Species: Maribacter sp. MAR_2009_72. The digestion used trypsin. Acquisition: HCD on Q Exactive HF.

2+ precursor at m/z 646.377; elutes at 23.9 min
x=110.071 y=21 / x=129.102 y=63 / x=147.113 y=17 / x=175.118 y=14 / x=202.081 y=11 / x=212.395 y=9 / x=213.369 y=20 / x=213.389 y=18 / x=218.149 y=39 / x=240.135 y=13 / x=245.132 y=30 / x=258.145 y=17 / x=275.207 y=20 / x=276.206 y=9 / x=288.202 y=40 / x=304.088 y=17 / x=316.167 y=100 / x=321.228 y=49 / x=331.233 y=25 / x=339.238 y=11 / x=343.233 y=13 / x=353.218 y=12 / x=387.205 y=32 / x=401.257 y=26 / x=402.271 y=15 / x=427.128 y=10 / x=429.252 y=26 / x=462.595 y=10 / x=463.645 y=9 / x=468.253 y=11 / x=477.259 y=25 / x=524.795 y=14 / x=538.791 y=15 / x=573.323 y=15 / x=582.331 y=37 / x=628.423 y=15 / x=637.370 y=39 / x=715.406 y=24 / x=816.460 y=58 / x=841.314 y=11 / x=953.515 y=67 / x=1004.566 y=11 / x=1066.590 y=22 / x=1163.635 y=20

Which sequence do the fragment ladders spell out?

Given a precursor m/z of 646.377 and a charge of 2+, the neutral mass equals 1290.739 Da.

y series, C-terminal end first, starting from the mass of water plus a proton (19.018):
y1 175.118: +156.100 = R
y2 288.202: +113.084 = L/I
y(n) 715.406: +427.204 = a stretch of undetermined residues
y(n) 816.460: +101.054 = T
y(n) 953.515: +137.055 = H
y(n) 1066.590: +113.075 = L/I
y(n) 1163.635: +97.045 = P
Final y -> MH+: 128.11 = K

The b series goes from the N-terminus, and its starting value is a proton (1.007):
b(n) 339.238: +338.231 = a stretch of undetermined residues
b(n) 1004.566: +665.328 = a stretch of undetermined residues
The whole peptide (MH+ - H2O) lies 269.17 above the last b ion, matching tentatively L/I + R, order unknown

What the steps support is KPLHT{427.204}LR; they leave the rest open. Each L may be isoleucine.

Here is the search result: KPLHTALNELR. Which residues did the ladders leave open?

427.204 Da is ALNE, whose residues add up to 427.207.
The peptide's calculated mass is 1290.741 Da.

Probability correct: 99%
Fragment annotation:
Imm-H 110.07
y1 175.12
y2 288.20
b3-H2O 321.23
b3 339.24
b8-H2O²⁺ 429.25
y8-H2O²⁺ 468.25
y8²⁺ 477.26
y9-H2O²⁺ 524.80
y10-H2O²⁺ 573.32
y10²⁺ 582.33
p-H2O²⁺ 637.37
y6 715.41
y7 816.46
y8 953.52
b9 1004.57
y9 1066.59
y10 1163.64